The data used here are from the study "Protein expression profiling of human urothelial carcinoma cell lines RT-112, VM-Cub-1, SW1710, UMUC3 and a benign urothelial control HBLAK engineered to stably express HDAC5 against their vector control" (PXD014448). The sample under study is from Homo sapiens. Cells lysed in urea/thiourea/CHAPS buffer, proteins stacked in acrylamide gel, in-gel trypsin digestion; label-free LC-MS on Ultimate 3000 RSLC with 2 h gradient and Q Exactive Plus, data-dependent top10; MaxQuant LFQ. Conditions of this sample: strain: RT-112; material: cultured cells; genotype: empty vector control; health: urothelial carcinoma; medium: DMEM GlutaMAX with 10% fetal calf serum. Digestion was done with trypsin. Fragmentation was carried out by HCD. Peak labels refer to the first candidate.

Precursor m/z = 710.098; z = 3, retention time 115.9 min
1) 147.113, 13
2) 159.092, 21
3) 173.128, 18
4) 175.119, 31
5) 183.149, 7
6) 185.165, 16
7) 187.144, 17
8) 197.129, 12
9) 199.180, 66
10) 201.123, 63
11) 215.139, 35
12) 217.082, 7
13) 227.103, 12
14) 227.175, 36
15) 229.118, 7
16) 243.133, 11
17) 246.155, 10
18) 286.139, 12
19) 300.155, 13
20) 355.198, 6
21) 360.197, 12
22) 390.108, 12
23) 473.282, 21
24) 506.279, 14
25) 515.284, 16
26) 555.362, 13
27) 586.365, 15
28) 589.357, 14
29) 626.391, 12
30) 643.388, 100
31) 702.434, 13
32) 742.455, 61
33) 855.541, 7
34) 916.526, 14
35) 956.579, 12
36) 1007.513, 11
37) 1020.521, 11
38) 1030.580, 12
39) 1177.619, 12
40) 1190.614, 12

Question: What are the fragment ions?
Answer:
* 643.39 = y6+
* 199.18 = a2+
* 742.46 = y7+
* 227.18 = b2+
* 215.14 = int. LT
* 175.12 = y1+
* 473.28 = y4+
* 187.14 = int. LT-CO
* 586.37 = y5+
* 227.10 = int. PE
* 197.13 = int. LT-H2O
* 956.58 = y9+
* 360.20 = y3+
* 246.16 = y2+
* 855.54 = y8+
* 355.20 = int. PEK

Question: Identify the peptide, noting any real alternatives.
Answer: LLPEKLTIYTTLVGLLNAR
Reliability: 0.99
Other possibilities: -